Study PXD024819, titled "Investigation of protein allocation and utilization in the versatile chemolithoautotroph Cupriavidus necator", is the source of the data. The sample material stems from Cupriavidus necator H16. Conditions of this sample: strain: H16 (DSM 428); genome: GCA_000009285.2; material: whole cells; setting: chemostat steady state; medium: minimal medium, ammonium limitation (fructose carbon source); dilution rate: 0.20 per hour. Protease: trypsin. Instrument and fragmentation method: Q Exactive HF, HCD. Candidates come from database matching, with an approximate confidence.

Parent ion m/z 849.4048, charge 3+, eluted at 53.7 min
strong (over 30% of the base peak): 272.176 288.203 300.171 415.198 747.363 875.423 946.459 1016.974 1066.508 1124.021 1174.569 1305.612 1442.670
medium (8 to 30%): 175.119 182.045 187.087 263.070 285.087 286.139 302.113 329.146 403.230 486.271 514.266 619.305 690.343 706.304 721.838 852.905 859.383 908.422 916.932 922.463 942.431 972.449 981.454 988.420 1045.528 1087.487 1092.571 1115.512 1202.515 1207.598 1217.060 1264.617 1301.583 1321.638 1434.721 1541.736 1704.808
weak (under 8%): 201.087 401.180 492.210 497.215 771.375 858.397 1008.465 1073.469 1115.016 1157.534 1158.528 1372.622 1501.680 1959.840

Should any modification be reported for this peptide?
No reportable modification.

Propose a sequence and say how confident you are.
LWDVAEQYVHMEVAQGASEDLR (99%)

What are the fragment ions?
1124.021,y20^2
415.198,b3
288.203,y2
747.363,y7
272.176,a2
1016.974,y18^2
300.171,b2
946.459,y9
1442.670,y13
1305.612,y12
1174.569,y11
875.423,y8
1066.508,y19^2
302.113,int. WD
1045.528,y10
721.838,y13^2
981.454,y17^2
175.119,y1
619.305,y5
1115.512,y20-NH3^2
1541.736,y14
908.422,y16-NH3^2
690.343,y6
486.271,a4
916.932,y16^2
1217.060,y21^2
329.146,int. AEQ
286.139,int. DVA
514.266,b4
852.905,y15^2
972.449,y17-H2O^2
1704.808,y15
403.230,y3
497.215,int. VHME
858.397,y8-NH3
1158.528,y11-NH3 iso1
1501.680,b12
401.180,int. WDV
201.087,int. AE
492.210,int. AEQY
1157.534,y11-NH3
1115.016,y20-H2O^2
771.375,y14^2
1008.465,y18-NH3^2

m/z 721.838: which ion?
m/z 721.838 is labelled y13^2, which refers to the last 13 residues (HMEVAQGASEDLR), charge 2+.

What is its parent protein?
DUF484 family protein (H16_A0118, Q0KFF1), residues 113 to 134.

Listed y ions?
y1, y2, y3, y5, y6, y7, y8, y9, y10, y11, y12, y13, y14, y15, y16, y17, y18, y19, y20 and y21.